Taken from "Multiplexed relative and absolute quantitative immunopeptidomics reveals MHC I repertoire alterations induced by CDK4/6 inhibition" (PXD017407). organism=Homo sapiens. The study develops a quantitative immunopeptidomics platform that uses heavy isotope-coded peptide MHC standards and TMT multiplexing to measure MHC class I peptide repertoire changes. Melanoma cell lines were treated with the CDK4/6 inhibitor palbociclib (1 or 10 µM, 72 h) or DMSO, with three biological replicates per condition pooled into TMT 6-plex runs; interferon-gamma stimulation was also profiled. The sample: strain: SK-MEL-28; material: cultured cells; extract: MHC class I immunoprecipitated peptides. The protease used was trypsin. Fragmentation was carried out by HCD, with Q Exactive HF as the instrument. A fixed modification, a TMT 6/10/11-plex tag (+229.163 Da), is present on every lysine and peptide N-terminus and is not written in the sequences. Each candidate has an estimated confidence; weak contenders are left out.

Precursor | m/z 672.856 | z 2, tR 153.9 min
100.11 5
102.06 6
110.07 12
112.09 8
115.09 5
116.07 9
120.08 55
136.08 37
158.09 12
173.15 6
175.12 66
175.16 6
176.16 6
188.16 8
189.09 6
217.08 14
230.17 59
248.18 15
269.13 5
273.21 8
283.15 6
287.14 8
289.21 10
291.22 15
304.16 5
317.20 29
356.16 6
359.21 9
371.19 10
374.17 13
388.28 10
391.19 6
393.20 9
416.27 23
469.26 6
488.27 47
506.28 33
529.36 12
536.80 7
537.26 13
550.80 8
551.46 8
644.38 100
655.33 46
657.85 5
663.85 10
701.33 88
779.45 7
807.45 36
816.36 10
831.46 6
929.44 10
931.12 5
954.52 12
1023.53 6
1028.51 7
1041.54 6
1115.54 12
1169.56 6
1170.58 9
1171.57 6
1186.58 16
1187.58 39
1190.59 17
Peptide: SVLDYFSER, secure
Modifications: only the fixed ones | Formula: C58[13C]4H94N13[15N]O19 | Explained intensity: 61% | Bond coverage: 8 of 8 | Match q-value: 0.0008 | Protein: Mediator of RNA polymerase II transcription subunit 6 (MED6, O75586) | Organism: Homo sapiens | Specificity: one end was not made by the enzyme
Annotation: 102.06: Imm-E | 112.09: Imm-R-NH3 | 120.08: Imm-F | 136.08: Imm-Y | 158.09: y1-NH3 | 175.12: y1 | 189.09: internal-SE-CO | 217.08: internal-SE | 230.17: intact tag | 287.14: y2-NH3 | 289.21: a1 | 304.16: y2 | 317.20: b1 | 374.17: y3-NH3 | 388.28: a2 | 391.19: y3 | 416.27: b2 | 529.36: b3 | 644.38: b4 | 663.85: p-H2O++ | 701.33: y5 | 779.45: a5 | 807.45: b5 | 816.36: y6 | 929.44: y7 | 954.52: b6 | 1023.53: b7-H2O | 1028.51: y8 | 1041.54: b7